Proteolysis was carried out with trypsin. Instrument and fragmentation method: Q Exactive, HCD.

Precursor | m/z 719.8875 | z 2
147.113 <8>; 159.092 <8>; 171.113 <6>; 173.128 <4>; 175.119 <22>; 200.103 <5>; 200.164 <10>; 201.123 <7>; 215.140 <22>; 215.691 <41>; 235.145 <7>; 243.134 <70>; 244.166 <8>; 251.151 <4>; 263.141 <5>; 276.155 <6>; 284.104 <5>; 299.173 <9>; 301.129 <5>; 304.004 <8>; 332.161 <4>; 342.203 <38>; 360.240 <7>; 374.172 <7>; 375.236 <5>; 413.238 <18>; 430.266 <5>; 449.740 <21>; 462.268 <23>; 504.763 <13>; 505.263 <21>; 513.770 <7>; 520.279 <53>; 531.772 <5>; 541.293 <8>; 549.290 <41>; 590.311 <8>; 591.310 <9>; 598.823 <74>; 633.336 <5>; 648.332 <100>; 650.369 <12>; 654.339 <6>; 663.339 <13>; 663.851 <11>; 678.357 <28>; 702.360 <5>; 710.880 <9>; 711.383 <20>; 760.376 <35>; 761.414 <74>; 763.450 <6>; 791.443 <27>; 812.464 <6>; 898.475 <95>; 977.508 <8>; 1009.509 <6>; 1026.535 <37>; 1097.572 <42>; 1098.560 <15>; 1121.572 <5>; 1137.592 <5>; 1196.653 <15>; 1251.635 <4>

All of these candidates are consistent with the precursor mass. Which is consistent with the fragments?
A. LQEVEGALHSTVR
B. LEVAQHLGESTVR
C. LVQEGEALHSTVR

Candidate B. b and y ions with a match: 5 for A, 21 for B and 6 for C.

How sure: 0.99
Peak annotations: [(648.332, "y6"), (898.475, "y8"), (598.823, "y11 2+"), (761.414, "y7"), (243.134, "b2"), (1097.572, "y10"), (549.290, "y10 2+"), (342.203, "b3"), (1026.535, "y9"), (678.357, "b6"), (791.443, "b7"), (462.268, "y4"), (215.140, "a2"), (175.119, "y1"), (449.740, "y8 2+"), (505.263, "y9-NH3 2+"), (413.238, "b4"), (663.339, "y12 2+"), (504.763, "y9-H2O 2+"), (591.310, "y5"), (710.880, "precursor-H2O 2+"), (299.173, "internal VAQ"), (590.311, "y11-NH3 2+"), (977.508, "b9"), (541.293, "b5"), (513.770, "y9 2+"), (201.123, "internal TV"), (1009.509, "y9-NH3"), (171.113, "internal VA"), (654.339, "y12-H2O 2+"), (763.450, "a7"), (200.103, "internal AQ"), (375.236, "y3"), (173.128, "internal TV-CO"), (251.151, "internal HL")]